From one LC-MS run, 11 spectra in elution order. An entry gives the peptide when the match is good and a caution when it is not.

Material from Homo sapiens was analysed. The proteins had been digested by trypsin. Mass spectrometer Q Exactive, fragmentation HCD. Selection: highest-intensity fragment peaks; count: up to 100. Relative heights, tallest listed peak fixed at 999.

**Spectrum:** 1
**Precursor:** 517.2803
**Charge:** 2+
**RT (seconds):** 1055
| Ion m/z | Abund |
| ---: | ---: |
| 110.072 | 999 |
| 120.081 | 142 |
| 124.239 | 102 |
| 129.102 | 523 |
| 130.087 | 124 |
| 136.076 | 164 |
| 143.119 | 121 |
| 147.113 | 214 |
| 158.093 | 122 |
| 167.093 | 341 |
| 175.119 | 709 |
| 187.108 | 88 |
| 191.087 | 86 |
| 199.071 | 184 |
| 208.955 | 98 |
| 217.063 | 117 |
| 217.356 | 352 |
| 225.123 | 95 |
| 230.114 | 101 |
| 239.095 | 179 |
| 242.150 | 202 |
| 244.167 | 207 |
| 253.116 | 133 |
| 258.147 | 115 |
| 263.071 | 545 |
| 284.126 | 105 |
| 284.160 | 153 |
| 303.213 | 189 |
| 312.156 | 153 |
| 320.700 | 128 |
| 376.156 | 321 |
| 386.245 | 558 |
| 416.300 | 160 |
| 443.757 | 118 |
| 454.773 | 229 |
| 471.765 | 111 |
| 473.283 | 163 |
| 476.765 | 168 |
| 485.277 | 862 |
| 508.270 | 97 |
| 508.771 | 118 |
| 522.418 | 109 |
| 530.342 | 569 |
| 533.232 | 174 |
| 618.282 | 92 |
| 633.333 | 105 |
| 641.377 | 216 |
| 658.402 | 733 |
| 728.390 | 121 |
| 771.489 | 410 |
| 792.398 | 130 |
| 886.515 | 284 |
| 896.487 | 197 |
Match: M(+15.99)DLQNLKR (confidence 99%)
Bonds covered: 7 of 7
Protein match: Adenylosuccinate lyase (ADSL, P30566)
Residues: 181-188
Observed mass: 1032.546 Da
Specificity: one end was not made by the enzyme
Peaks accounted for: 158.093 = y1-NH3, 175.119 = y1, 199.071 = b2-CH4SO, 242.150 = LQ internal, 263.071 = b2, 303.213 = y2, 312.156 = b3-CH4SO, 376.156 = b3, 386.245 = y6++, 416.300 = y3, 443.757 = y7++, 485.277 = precursor-CH4SO++, 508.270 = precursor-H2O++, 508.771 = precursor-NH3++, 530.342 = y4, 641.377 = y5-NH3, 658.402 = y5, 771.489 = y6, 886.515 = y7

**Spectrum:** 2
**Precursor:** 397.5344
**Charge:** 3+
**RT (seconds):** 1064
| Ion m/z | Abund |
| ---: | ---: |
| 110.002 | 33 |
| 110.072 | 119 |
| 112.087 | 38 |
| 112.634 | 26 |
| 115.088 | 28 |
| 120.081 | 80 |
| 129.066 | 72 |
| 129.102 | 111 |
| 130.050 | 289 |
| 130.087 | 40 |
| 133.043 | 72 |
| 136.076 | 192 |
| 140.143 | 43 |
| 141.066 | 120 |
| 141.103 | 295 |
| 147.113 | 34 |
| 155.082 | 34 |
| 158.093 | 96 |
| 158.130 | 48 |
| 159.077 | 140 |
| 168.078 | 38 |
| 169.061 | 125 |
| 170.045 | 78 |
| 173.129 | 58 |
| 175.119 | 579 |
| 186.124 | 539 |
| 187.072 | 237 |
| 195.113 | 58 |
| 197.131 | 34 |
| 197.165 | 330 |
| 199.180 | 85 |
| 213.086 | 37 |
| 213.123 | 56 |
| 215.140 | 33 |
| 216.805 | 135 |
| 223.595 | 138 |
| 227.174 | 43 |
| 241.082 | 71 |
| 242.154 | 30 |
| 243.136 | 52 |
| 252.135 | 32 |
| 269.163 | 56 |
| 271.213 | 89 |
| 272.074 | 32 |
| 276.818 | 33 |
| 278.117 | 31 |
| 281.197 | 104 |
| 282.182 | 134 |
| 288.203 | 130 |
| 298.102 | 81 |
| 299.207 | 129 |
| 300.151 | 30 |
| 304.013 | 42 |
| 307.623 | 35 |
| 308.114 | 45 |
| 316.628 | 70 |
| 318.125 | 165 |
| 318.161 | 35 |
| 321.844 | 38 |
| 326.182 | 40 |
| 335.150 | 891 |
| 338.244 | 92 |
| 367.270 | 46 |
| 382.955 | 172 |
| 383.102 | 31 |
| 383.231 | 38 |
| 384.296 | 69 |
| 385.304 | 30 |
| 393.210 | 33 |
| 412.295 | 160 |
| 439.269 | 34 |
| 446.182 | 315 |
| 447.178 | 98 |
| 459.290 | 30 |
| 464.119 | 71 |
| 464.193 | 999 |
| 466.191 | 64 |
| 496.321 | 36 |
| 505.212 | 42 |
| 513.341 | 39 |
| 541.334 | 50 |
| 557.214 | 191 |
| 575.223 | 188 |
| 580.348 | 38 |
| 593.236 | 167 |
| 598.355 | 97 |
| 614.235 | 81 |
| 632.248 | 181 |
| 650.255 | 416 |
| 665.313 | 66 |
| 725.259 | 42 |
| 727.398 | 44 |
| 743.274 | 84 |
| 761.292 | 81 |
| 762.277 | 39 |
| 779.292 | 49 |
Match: (+57.02)-KLLEGEEC(+57.02)R (confidence 65%); K(+57.02)LLEGEEC(+57.02)R (confidence 25%)
Observed mass: 1189.581 Da
Peaks accounted for for the first candidate: 112.087 = imm. R-NH3, 133.043 = imm. C(cam), 141.103 = b2-H2O++, 158.093 = y1-NH3, 158.130 = a1, 159.077 = EG-CO internal, 168.078 = y2++, 169.061 = EG-H2O internal, 175.119 = y1, 186.124 = b1, 187.072 = EG internal, 199.180 = LL-CO internal, 215.140 = LE-CO internal, 223.595 = y3-H2O++, 227.174 = LL internal, 243.136 = LE internal, 271.213 = a2, 281.197 = b2-H2O, 282.182 = b2-NH3, 299.207 = b2, 316.628 = y5-H2O++, 318.125 = y2-NH3, 335.150 = y2, 384.296 = a3, 412.295 = b3, 446.182 = y3-H2O, 464.193 = y3, 513.341 = a4, 541.334 = b4, 575.223 = y4-H2O, 580.348 = b5-H2O, 593.236 = y4, 598.355 = b5, 632.248 = y5-H2O, 650.255 = y5, 727.398 = b6, 761.292 = y6-H2O, 762.277 = y6-NH3, 779.292 = y6

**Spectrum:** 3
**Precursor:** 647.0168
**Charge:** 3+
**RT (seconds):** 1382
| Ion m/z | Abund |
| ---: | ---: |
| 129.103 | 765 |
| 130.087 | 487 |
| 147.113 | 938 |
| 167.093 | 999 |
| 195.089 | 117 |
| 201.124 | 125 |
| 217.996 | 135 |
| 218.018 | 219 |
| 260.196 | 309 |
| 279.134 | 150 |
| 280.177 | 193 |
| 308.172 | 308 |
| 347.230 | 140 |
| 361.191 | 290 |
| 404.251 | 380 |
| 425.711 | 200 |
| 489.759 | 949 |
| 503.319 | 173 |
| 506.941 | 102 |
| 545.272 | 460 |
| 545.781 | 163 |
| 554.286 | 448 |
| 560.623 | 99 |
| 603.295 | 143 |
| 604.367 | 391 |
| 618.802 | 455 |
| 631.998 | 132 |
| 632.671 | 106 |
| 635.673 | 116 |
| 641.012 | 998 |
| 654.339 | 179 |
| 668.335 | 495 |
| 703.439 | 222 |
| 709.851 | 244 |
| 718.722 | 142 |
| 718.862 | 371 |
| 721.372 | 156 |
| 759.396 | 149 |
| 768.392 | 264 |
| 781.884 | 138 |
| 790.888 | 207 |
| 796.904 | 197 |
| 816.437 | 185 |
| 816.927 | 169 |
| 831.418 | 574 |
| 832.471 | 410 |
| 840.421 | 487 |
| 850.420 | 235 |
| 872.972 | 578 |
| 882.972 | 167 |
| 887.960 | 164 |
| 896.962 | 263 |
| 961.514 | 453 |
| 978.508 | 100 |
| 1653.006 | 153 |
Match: H(+57.02)LRQEEKEEVTVGSLK (confidence 75%); (+57.02)-HLRQEEKEEVTVGSLK (confidence 10%)
Protein match: Stimulator of interferon genes protein (STING1, Q86WV6)
Residues: 332-347
Observed mass: 1938.029 Da
Peaks accounted for for the first candidate: 129.103 = y1-H2O, 130.087 = y1-NH3, 147.113 = y1, 167.093 = a1, 201.124 = VT internal, 260.196 = y2, 280.177 = a2, 308.172 = b2, 347.230 = y3, 361.191 = b5++, 404.251 = y4, 425.711 = b6++, 489.759 = b7++, 503.319 = y5, 545.272 = b8-H2O++, 554.286 = b8++, 604.367 = y6, 618.802 = b9++, 641.012 = precursor-H2O+++, 668.335 = b10++, 703.439 = y7, 709.851 = b11-H2O++, 718.862 = b11++, 721.372 = b5, 759.396 = b12-H2O++, 768.392 = b12++, 796.904 = b13++, 816.437 = y14++, 831.418 = b14-H2O++, 832.471 = y8, 840.421 = b14++, 850.420 = b6, 872.972 = y15++, 887.960 = b15-H2O++, 896.962 = b15++, 961.514 = y9, 978.508 = b7

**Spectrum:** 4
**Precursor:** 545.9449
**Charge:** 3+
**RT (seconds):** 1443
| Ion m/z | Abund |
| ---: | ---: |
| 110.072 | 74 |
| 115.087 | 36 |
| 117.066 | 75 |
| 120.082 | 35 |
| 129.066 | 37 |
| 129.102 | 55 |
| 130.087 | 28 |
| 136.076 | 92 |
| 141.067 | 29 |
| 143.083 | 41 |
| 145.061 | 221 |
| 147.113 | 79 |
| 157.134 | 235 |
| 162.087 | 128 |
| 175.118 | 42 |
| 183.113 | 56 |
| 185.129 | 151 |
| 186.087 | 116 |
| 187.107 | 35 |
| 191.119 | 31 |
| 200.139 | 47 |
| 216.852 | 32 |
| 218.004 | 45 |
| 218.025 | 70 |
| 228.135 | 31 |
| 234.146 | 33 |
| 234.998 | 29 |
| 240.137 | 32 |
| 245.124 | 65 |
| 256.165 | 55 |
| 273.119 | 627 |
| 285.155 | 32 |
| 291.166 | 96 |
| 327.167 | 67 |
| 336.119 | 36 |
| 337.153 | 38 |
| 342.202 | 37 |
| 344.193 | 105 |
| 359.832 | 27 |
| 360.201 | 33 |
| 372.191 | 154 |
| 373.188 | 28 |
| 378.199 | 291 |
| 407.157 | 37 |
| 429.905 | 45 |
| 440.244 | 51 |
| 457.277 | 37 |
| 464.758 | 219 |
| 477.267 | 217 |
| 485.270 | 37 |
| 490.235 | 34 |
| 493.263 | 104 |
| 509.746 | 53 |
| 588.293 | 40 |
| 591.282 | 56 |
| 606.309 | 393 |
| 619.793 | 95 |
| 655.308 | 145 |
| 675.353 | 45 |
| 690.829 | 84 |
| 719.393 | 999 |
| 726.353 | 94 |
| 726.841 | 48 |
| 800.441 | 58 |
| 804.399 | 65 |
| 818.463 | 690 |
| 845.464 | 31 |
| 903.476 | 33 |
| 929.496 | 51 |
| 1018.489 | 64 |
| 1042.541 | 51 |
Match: ALAAAGYDVEK(+57.02)NNSR (confidence 75%); anything else (confidence 25%)
Observed mass: 1634.813 Da
Peaks accounted for: 136.076 = imm. Y, 157.134 = a2, 175.118 = y1, 185.129 = b2, 245.124 = y2-NH3, 256.165 = b3, 490.235 = y4, 509.746 = y8++, 591.282 = y9++, 619.793 = y10++, 655.308 = y11++, 675.353 = y5, 690.829 = y12++, 726.353 = y13++, 804.399 = y6, 903.476 = y7, 1018.489 = y8

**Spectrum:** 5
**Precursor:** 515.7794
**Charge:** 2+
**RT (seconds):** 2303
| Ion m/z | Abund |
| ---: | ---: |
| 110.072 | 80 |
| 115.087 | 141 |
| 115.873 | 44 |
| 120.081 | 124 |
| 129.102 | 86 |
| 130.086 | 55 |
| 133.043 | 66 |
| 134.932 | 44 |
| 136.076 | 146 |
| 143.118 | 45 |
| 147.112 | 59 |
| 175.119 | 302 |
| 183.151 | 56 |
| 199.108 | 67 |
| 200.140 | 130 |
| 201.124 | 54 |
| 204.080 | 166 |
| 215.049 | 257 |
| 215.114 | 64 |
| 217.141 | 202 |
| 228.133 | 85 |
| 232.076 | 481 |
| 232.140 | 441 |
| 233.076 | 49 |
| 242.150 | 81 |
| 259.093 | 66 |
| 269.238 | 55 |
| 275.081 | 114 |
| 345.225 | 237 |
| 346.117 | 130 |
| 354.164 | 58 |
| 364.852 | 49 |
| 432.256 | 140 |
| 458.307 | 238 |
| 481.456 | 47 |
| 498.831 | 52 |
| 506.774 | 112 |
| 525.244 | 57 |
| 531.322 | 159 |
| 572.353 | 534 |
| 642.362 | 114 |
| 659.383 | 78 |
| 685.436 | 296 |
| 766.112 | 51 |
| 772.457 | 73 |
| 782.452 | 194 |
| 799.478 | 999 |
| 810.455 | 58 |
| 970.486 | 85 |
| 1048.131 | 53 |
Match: AC(+57.02)NLNLIGR (confidence 99%)
Bonds covered: 7 of 8
Protein match: Protein cereblon (CRBN, Q96SW2)
Residues: 365-373
Observed mass: 1029.544 Da
Peaks accounted for: 133.043 = imm. C(cam), 175.119 = y1, 200.140 = NL-CO internal, 204.080 = a2, 215.114 = y2-NH3, 228.133 = NL internal, 232.076 = b2, 232.140 = y2, 275.081 = C(+57.02)N internal, 345.225 = y3, 346.117 = b3, 458.307 = y4, 506.774 = precursor-H2O++, 572.353 = y5, 685.436 = y6, 782.452 = y7-NH3, 799.478 = y7

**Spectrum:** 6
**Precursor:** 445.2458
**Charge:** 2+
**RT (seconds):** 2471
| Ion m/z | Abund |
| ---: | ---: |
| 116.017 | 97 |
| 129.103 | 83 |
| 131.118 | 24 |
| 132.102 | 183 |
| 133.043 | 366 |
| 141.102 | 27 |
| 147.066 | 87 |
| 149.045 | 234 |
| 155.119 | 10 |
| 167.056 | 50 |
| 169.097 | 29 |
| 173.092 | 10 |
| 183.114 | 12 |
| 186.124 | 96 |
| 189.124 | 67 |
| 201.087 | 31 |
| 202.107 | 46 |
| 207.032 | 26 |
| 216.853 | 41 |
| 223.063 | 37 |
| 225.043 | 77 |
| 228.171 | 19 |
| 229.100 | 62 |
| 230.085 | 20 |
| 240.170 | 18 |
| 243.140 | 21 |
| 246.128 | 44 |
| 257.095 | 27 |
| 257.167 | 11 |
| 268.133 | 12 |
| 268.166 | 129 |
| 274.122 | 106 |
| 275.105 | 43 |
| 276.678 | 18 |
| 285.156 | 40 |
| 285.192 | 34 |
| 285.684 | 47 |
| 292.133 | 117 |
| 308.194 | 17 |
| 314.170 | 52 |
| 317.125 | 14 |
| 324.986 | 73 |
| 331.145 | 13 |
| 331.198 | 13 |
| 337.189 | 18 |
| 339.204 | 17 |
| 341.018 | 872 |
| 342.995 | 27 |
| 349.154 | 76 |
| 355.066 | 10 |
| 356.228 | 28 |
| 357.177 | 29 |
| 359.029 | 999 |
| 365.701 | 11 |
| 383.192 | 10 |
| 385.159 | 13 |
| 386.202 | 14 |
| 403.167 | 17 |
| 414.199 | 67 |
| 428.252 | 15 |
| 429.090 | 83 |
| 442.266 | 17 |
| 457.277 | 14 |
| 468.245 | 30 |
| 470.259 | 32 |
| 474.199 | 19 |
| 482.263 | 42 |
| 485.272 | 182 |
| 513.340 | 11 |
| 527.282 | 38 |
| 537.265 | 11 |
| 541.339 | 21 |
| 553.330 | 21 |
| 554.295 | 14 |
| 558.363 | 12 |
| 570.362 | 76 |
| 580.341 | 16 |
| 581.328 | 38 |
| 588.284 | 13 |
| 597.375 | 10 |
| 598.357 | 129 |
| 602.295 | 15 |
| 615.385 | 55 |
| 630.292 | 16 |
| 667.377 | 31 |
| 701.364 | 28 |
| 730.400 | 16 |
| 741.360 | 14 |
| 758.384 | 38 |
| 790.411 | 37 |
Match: VK(+57.02)AELC(+57.02)L (confidence 65%); (+57.02)-VKAELC(+57.02)L (confidence 10%); anything else (confidence 25%)
Observed mass: 888.477 Da
Peaks accounted for for the first candidate: 132.102 = y1, 133.043 = imm. C(cam), 243.140 = b4++, 268.166 = b2-NH3, 274.122 = y2-H2O, 285.192 = b2, 292.133 = y2, 339.204 = b3-NH3, 356.228 = b3, 457.277 = a4, 468.245 = b4-NH3, 485.272 = b4, 570.362 = a5, 580.341 = b5-H2O, 581.328 = b5-NH3, 598.357 = b5, 741.360 = b6-NH3, 758.384 = b6, 790.411 = y6

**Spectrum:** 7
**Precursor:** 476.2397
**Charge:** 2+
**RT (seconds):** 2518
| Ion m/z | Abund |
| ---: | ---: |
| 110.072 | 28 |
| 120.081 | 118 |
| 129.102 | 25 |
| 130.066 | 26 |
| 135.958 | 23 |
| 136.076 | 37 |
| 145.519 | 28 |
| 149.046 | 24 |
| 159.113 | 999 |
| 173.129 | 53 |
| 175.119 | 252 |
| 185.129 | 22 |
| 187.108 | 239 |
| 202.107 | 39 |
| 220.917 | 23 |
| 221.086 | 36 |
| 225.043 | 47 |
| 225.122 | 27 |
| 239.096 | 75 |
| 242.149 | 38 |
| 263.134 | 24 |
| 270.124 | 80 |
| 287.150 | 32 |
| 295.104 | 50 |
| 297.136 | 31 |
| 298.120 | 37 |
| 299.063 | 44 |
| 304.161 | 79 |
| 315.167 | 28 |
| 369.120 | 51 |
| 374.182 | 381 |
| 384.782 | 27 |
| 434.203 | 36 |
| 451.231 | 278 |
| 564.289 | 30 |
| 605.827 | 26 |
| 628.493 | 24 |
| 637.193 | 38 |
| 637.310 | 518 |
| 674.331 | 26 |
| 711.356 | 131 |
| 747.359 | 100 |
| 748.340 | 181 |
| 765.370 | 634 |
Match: SVQWFER (confidence 99%)
Bonds covered: 5 of 6
Protein match: Adenylosuccinate lyase (ADSL, P30566)
Residues: 323-329
Observed mass: 950.465 Da
Specificity: one end was not made by the enzyme
Peaks accounted for: 120.081 = imm. F, 159.113 = a2, 175.119 = y1, 187.108 = b2, 304.161 = y2, 315.167 = b3, 374.182 = y5-H2O++, 434.203 = y3-NH3, 451.231 = y3, 637.310 = y4, 747.359 = y5-H2O, 748.340 = y5-NH3, 765.370 = y5

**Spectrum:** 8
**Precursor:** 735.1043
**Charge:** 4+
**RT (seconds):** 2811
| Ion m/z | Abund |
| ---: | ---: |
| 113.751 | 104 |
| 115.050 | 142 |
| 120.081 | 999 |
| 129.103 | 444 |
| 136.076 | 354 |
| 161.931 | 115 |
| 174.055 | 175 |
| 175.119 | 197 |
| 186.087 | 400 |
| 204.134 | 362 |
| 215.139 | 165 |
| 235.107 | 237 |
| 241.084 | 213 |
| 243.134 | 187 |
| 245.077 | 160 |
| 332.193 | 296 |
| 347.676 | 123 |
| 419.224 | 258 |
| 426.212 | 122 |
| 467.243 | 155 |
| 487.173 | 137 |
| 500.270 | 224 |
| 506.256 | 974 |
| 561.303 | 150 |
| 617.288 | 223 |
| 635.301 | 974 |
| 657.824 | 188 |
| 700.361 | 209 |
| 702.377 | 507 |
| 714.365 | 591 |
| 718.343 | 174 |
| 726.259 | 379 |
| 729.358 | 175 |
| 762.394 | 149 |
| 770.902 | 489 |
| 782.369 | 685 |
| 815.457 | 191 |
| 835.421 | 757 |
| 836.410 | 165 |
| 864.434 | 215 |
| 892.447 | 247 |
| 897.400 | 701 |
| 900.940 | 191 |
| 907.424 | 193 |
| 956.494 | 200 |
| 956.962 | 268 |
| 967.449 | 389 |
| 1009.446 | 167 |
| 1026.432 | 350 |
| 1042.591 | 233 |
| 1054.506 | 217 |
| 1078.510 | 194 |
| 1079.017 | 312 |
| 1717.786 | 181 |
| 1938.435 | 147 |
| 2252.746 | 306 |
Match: LEKEIETYH(+57.02)NLLEGGQEDFESSGAGK (confidence 45%); LEKEIE(+57.02)TYHNLLEGGQEDFESSGAGK (confidence 20%); anything else (confidence 35%)
Observed mass: 2936.388 Da
Peaks accounted for for the first candidate: 115.050 = GG internal, 120.081 = imm. F, 129.103 = y1-H2O, 136.076 = imm. Y, 186.087 = GQ internal, 204.134 = y2, 215.139 = a2, 243.134 = b2, 245.077 = ED internal, 332.193 = y4, 419.224 = y5, 500.270 = b4, 506.256 = y6, 617.288 = y7-H2O, 635.301 = y7, 657.824 = b10++, 714.365 = b11++, 762.394 = b12-NH3++, 770.902 = b12++, 782.369 = y8, 835.421 = b13++, 892.447 = b15++, 897.400 = y9, 1026.432 = y10, 1078.510 = b18++, 1079.017 = b18++ iso1

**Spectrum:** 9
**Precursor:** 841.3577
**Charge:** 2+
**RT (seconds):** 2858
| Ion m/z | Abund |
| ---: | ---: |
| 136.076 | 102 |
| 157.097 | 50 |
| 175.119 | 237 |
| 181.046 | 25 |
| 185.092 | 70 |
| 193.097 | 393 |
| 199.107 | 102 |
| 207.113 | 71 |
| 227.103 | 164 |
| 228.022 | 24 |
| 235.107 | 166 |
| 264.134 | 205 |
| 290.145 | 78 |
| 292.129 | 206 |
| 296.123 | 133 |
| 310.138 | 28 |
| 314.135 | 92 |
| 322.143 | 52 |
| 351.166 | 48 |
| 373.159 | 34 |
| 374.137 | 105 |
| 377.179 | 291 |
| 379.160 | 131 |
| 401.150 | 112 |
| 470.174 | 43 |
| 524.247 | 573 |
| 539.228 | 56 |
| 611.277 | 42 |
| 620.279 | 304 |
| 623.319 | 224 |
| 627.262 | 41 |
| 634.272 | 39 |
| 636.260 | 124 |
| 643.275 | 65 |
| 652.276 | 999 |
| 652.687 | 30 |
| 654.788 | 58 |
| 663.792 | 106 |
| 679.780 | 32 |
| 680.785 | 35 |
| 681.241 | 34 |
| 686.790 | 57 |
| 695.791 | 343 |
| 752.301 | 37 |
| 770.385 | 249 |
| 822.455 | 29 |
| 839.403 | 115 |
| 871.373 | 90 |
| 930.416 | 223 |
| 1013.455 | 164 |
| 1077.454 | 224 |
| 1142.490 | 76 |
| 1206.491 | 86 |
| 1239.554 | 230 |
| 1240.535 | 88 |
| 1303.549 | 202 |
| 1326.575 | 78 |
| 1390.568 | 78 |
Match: (+57.02)-YASPEM(+15.99)C(+57.02)FVFSDR (confidence 70%); anything else (confidence 30%)
Observed mass: 1680.701 Da
Peaks accounted for: 136.076 = imm. Y, 157.097 = SP-CO internal, 175.119 = y1, 185.092 = SP internal, 193.097 = a1, 199.107 = PE-CO internal, 207.113 = FS-CO internal, 227.103 = PE internal, 235.107 = FS internal, 264.134 = a2, 290.145 = y2, 292.129 = b2, 296.123 = SPE-H2O internal, 314.135 = SPE internal, 351.166 = a3, 374.137 = PEM(+15.99) internal, 377.179 = y3, 379.160 = b3, 524.247 = y4, 539.228 = y8++, 620.279 = y10-CH4SO++, 623.319 = y5, 643.275 = y10-H2O++, 652.276 = y10++, 663.792 = y11-CH4SO++, 681.241 = PEM(+15.99)C(+57.02)F internal, 686.790 = y11-H2O++, 695.791 = y11++, 752.301 = b6, 770.385 = y6, 930.416 = y7, 1013.455 = y8-CH4SO, 1077.454 = y8, 1142.490 = y9-CH4SO, 1206.491 = y9, 1239.554 = y10-CH4SO, 1303.549 = y10, 1326.575 = y11-CH4SO, 1390.568 = y11

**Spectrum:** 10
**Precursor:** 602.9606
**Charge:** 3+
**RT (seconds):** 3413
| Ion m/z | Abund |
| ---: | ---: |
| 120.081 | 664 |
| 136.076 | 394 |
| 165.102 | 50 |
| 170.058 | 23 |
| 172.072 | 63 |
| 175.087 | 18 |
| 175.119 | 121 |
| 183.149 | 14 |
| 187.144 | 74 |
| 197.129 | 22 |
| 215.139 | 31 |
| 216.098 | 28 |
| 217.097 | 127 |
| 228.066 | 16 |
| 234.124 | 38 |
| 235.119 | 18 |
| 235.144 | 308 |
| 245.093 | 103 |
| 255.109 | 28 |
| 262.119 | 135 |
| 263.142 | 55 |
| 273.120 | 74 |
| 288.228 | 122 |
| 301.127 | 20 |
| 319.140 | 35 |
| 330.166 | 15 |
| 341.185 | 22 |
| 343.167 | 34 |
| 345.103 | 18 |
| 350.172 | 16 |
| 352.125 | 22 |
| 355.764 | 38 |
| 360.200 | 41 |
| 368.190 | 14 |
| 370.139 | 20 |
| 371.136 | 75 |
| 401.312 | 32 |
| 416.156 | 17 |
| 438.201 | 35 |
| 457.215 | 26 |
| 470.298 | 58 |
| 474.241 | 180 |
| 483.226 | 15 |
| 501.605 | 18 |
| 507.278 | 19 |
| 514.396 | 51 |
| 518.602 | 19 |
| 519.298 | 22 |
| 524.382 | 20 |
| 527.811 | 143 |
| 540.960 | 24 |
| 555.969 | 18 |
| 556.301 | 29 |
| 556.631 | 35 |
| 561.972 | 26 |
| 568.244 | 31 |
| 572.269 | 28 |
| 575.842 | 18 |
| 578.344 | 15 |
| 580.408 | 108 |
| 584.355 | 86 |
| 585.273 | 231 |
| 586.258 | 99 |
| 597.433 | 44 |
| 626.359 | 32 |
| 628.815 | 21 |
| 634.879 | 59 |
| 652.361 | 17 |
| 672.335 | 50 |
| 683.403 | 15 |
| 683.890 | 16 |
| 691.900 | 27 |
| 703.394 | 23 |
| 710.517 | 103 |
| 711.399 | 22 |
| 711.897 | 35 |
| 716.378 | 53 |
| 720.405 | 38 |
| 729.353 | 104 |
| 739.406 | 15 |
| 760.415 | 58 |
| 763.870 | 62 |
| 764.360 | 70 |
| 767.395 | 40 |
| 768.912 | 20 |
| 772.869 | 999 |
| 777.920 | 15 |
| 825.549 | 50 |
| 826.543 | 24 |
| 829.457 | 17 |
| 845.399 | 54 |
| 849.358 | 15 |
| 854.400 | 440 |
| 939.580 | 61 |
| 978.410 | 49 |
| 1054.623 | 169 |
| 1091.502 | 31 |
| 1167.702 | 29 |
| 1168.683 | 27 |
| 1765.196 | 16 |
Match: VYSNSIYELLENGQR, carrying a sodium ion in place of a proton (+21.982 Da) at an undetermined site (confidence 90%)
Protein match: Stimulator of interferon genes protein (STING1, Q86WV6)
Residues: 239-253
Observed mass: 1805.860 Da
Peaks accounted for: 136.076 = imm. Y, 172.072 = NG internal, 175.119 = y1, 235.144 = a2, 263.142 = b2, 343.167 = y3-NH3, 350.172 = b3, 360.200 = y3, 457.215 = y4-NH3, 474.241 = y4, 572.269 = y9++, 585.273 = y5-H2O, 586.258 = y5-NH3, 628.815 = y10++, 672.335 = y11++, 716.378 = y6, 729.353 = y12++, 763.870 = y13-H2O++, 764.360 = y13-NH3++, 772.869 = y13++, 829.457 = y7, 845.399 = y14-H2O++, 854.400 = y14++, 978.410 = b8, 1091.502 = b9

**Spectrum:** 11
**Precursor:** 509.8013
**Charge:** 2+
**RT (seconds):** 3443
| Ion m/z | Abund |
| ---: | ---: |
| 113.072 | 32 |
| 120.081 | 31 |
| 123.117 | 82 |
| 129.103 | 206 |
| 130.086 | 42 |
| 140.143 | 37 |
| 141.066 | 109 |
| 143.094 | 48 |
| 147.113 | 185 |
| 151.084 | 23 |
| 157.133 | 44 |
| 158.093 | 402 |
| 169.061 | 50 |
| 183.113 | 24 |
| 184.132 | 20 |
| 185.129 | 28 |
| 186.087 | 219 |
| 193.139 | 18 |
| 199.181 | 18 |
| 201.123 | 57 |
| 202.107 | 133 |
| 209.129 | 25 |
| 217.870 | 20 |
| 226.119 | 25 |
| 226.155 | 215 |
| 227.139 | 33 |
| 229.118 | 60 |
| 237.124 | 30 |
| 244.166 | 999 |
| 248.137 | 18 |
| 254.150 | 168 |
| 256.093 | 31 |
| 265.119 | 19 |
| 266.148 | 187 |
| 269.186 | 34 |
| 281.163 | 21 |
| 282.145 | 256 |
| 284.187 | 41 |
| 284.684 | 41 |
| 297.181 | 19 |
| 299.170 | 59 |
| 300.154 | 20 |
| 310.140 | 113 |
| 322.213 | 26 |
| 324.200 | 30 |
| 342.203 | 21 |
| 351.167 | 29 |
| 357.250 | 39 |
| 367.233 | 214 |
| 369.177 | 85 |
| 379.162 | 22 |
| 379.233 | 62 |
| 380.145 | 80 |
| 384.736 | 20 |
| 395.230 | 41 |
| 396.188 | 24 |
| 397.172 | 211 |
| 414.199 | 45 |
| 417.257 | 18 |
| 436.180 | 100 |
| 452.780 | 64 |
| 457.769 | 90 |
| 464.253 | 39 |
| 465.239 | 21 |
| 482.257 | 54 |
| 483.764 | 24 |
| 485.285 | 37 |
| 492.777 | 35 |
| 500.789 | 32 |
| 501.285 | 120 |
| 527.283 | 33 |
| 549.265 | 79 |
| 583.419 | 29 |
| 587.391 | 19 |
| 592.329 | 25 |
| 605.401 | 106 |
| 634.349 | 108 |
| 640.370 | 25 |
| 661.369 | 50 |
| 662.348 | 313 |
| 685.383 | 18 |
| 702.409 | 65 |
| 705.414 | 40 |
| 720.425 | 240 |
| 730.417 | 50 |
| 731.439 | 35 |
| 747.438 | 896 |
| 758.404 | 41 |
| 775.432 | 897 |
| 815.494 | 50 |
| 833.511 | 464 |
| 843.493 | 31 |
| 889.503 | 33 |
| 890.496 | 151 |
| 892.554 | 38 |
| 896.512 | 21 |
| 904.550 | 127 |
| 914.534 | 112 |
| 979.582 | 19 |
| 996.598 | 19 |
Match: NALDLLLPK and a sodium ion in place of a proton (+21.982 Da), position not fixed by the fragments (confidence 90%)
Protein match: Adenylosuccinate lyase (ADSL, P30566)
Residues: 126-134
Observed mass: 1017.588 Da
Peaks accounted for: 129.103 = y1-H2O, 130.086 = y1-NH3, 147.113 = y1, 157.133 = AL-CO internal, 158.093 = a2, 169.061 = b2-NH3, 185.129 = AL internal, 186.087 = b2, 226.155 = y2-H2O, 227.139 = y2-NH3, 244.166 = y2, 281.163 = b3-H2O, 282.145 = b3-NH3, 299.170 = b3, 357.250 = y3, 417.257 = y7++, 436.180 = b4, 452.780 = y8++, 500.789 = precursor-H2O++, 501.285 = precursor-NH3++, 549.265 = b5, 583.419 = y5, 662.348 = b6, 720.425 = y6, 747.438 = a7, 758.404 = b7-NH3, 775.432 = b7, 815.494 = y7-H2O, 833.511 = y7, 904.550 = y8